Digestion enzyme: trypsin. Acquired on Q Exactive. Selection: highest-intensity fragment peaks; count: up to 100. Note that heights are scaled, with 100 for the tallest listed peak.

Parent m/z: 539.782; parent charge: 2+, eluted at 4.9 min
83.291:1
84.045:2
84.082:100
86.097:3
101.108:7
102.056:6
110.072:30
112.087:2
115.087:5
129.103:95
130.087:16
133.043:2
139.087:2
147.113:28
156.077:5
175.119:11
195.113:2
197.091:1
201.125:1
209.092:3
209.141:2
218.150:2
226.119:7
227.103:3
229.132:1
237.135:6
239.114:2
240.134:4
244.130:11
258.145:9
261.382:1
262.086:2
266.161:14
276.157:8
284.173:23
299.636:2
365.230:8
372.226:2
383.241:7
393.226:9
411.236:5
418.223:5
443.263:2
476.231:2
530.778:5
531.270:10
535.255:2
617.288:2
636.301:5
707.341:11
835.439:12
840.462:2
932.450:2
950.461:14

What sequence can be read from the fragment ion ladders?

The precursor at m/z 539.782, charge 2+, has a neutral mass of 1077.549 Da.

Start at 19.018 (water plus a proton) and follow the y series from the C-terminus:
y1 147.113: +128.095 = K
y2 276.157: +129.044 = E
y4 535.255: +259.098 = a gap that could be C(+57.02) + V, or M + Q
y5 636.301: +101.046 = T
y6 707.341: +71.040 = A
y7 835.439: +128.098 = K
y8 950.461: +115.022 = D
Between the last y ion and the whole peptide (MH+): 128.10 = K

Reading the b ions from the N-terminus, with a proton (1.007) as the start:
b2 244.130: +243.123 = a gap that could be D + K, or R + S
b3 372.226: +128.096 = K
b4 443.263: +71.037 = A
b 932.450: +489.187 = residues not identified by this step
From the last b ion to the whole peptide (MH+, less water): 128.10 = K

The steps fix KDKAT[259.098]EK, where a mass stands for residues that they leave open.

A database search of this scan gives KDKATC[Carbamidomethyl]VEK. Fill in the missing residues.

259.098: C[Carbamidomethyl]V, 259.099 by calculation
Calculated mass 1077.549 Da; observed 1077.549 Da.

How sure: 99%
Explained peaks: imm(K-NH3) = 84.082 | y1-H2O+ = 129.103 | y1+ = 147.113 | y1-NH3+ = 130.087 | y8+ = 950.461 | y7+ = 835.439 | y6+ = 707.341 | b2+ = 244.130 | p-NH3++ = 531.270 | y2-H2O+ = 258.145 | y2+ = 276.157 | a1+ = 101.108 | b2-H2O+ = 226.119 | imm(E) = 102.056 | y5+ = 636.301 | p-H2O++ = 530.778 | y7++ = 418.223 | b2-NH3+ = 227.103 | b8+ = 932.450 | y4+ = 535.255 | imm(C(cam)) = 133.043 | imm(E-H2O) = 84.045 | b4+ = 443.263 | b3+ = 372.226